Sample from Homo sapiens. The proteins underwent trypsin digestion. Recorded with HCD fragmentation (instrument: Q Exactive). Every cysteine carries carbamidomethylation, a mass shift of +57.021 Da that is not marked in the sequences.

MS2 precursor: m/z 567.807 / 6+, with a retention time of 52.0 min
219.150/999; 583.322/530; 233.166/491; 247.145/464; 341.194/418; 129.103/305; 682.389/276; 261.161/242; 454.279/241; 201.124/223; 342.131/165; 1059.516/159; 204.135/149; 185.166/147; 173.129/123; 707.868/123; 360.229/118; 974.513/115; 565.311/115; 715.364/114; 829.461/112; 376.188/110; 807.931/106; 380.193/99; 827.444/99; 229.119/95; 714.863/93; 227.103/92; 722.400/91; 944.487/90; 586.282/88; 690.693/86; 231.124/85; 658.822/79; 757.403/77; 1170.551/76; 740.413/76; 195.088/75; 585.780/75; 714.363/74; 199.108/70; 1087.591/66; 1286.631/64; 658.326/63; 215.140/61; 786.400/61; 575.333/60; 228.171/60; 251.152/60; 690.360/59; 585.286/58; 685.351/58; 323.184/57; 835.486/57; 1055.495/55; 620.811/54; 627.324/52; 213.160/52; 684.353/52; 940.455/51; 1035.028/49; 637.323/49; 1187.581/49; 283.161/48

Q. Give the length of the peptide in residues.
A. Residues: 29.

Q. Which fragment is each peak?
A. 204.135 = y2+ +GK; 341.194 = y3+ +H; 454.279 = y4+ +I; 583.322 = y5+ +E; 682.389 = y6+ +V; 829.461 = y7+ +F; 944.487 = y8+ +D; 1059.516 = y9+ +D; 1187.581 = y10+ +Q; 1286.631 = y11+ +V; 707.868 = y12++ +K; 757.403 = y13++ +V; 807.931 = y14++ +T; 1035.028 = y18++; 690.360 = y18+++; 247.145 = b2+ +FV; 360.229 = b3+ +I; 129.103 = y1-H2O+; 323.184 = y3-H2O+; 565.311 = y5-H2O+; 283.161 = y5-H2O++; 1170.551 = y10-NH3+; 585.286 = y10-H2O++; 585.780 = y10-NH3++; 219.150 = a2+; 173.129 = int. TV-CO; 185.166 = int. VI-CO; 195.088 = int. HG; 199.108 = int. PE-CO; 201.124 = int. TV; 213.160 = int. VI; 215.140 = int. LT; 227.103 = int. PE; 228.171 = int. VK; 229.119 = int. LD; 233.166 = int. IF-CO; 251.152 = int. IH; 261.161 = int. IF; 342.131 = int. PED; 376.188 = int. FLD; 380.193 = int. EIH; 586.282 = y10-NH3++ isotope; 690.693 = y18+++ isotope

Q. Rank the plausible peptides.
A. FVIFLDVKHFSPEDLTVKVQDDFVEIHGK (very strong)

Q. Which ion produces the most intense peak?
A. That's a2+ at m/z 219.150, in other words the first 2 residues (FV), charge 1+, minus CO.